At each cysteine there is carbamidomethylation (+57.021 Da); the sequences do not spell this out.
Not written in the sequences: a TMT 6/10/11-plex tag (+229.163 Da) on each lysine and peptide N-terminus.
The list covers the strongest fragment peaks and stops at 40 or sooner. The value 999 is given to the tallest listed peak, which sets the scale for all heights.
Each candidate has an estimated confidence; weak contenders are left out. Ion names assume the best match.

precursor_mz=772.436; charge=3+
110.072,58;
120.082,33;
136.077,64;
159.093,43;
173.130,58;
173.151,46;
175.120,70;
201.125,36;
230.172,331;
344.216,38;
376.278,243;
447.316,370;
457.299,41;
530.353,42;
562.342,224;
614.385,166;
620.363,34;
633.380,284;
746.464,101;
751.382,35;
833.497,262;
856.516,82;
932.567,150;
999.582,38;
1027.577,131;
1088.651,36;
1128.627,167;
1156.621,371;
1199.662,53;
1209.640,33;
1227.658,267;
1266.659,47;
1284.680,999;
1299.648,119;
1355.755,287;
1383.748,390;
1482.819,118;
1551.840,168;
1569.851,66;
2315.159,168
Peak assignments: 1284.680 (b10), 1383.748 (b11), 1156.621 (b8), 447.316 (y2), 230.172 (whole tag), 1355.755 (a11), 633.380 (y4), 1227.658 (b9), 833.497 (y6), 376.278 (y1), 562.342 (y3), 1551.840 (b13-H2O), 1128.627 (a8), 614.385 (b3), 932.567 (y7), 1027.577 (b7), 1482.819 (b12), 746.464 (y5), 856.516 (b5), 1569.851 (b13), 173.130 (internal SL-CO), 1199.662 (a9), 1266.659 (b10-H2O), 999.582 (a7), 1088.651 (y9), 201.125 (internal SL), 1209.640 (b9-H2O)
Proposed peptides: {"RLDLEGNEAGVVSLADAK": 0.99}
Modifications: only the fixed ones
Formula: C94[13C]8H173N25[15N]2O33
Monoisotopic mass: 2314.2898 Da
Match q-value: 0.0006
Source protein: Activator of osmoprotectant transporter (H16_B0976, Q0K2K7)
Residues: 124-141
Observed mass: 2314.286 Da
Order not fixed by the main ion series: R1-D3, L4-E5, G6-N7

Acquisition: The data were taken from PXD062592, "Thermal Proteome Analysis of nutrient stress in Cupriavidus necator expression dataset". Organism: Cupriavidus necator H16. Sample conditions: strain: H16; material: cells. Digestion enzyme: trypsin. Measurements were performed with Q Exactive as the instrument. Peaks come from MaxQuant's processed lists, in which most multiply charged fragments are given as 1+.